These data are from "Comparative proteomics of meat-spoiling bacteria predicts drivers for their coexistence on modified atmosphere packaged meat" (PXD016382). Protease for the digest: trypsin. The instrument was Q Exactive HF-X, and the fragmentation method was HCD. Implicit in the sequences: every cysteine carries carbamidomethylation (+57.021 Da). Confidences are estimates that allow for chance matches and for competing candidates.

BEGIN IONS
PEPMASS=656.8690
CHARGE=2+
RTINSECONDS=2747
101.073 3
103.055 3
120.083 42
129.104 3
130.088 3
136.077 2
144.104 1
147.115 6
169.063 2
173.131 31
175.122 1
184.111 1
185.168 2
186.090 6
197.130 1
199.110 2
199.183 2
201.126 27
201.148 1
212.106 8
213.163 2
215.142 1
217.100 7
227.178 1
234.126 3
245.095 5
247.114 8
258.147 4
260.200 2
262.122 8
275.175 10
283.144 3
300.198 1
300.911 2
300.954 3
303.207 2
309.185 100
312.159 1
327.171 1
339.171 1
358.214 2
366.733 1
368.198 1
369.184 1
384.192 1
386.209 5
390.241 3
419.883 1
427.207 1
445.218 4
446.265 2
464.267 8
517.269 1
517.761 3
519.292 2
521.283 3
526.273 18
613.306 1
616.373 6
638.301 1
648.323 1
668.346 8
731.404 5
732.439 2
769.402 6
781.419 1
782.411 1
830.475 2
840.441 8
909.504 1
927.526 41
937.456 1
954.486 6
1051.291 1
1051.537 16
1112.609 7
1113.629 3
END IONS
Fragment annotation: 147.115 y1 +K; 260.200 y2 +I; 446.265 y4 +GE; 616.373 y6 +GL; 731.404 y7 +D; 830.475 y8 +V; 927.526 y9 +P; 464.267 y9++; 1112.609 y11 +GQ; 201.126 b2 +SL; 258.147 b3 +G; 386.209 b4 +Q; 129.104 y1-H2O; 130.088 y1-NH3; 519.292 y10-H2O++; 368.198 b4-H2O; 369.184 b4-NH3; 173.131 a2; 358.214 a4; 283.144 internal-GQP; 312.159 internal-PVD; 101.073 Q immonium
Potential peptides:
  SLGQPVDGLGEIK - 0.99
Molecular formula: C57H97N15O20
Precursor error: +15.2 ppm
Matched intensity: 34%
Bonds covered: 9 of 12
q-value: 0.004
Protein: ATP synthase subunit alpha (atpA, A0A2R7ZYM2)
Species: Carnobacterium divergens
Residues whose order the peaks leave open: S1-L2, G8-L9, G10-E11